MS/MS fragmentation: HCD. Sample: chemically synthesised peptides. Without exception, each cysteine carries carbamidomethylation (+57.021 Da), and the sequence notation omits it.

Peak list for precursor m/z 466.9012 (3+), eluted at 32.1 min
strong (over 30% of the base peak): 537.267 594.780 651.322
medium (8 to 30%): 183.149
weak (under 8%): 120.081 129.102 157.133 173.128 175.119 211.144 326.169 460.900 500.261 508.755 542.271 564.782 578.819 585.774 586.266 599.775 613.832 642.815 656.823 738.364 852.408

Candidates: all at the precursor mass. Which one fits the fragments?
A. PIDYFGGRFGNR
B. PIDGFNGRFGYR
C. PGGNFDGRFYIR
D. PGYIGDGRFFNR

Candidate B.

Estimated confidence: confident
Annotation:
120.081,immonium F
175.119,y1
183.149,a2
211.144,b2
326.169,b3
460.900,p-H2O^3
508.755,y8^2
537.267,y9^2
542.271,y4
585.774,y10-H2O^2
586.266,y10-NH3^2
594.780,y10^2
642.815,y11-NH3^2
651.322,y11^2
738.364,y6-NH3
852.408,y7-NH3